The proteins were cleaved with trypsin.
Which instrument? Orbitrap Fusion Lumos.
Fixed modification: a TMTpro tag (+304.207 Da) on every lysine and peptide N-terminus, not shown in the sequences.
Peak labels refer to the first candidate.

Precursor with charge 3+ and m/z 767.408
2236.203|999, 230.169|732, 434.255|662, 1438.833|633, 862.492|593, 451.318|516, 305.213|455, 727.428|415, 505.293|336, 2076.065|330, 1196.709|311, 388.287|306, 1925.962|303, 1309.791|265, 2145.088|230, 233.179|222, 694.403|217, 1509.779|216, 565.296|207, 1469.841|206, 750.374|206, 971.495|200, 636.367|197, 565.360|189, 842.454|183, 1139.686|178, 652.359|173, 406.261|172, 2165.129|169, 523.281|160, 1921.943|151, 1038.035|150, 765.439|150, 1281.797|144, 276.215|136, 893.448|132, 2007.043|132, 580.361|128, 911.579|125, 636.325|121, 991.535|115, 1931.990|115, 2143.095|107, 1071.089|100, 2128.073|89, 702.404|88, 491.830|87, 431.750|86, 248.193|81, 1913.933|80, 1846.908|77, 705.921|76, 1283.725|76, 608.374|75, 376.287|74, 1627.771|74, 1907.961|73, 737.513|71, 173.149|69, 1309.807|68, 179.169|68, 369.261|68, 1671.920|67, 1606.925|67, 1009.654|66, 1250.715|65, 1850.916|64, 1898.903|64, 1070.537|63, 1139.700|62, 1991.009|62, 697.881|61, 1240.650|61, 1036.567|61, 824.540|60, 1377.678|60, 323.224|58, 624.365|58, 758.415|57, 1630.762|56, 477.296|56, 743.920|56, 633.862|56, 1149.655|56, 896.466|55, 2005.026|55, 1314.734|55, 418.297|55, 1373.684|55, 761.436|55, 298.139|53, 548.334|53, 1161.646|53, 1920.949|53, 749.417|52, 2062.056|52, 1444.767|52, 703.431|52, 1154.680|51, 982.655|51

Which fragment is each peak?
[(305.213, "intact tag"), (406.261, "a1"), (434.255, "b1"), (451.318, "y1"), (565.296, "b2"), (580.361, "y2"), (702.404, "y6++"), (727.428, "y3"), (750.374, "b4"), (842.454, "y4"), (971.495, "y5"), (1509.779, "b8-CH4SO"), (1671.920, "y9-CH4SO")]

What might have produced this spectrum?
EMANM(ox)KEDFEK
Confidence: 0.99
Alternatives: none

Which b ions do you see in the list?
b1, b2 and b4.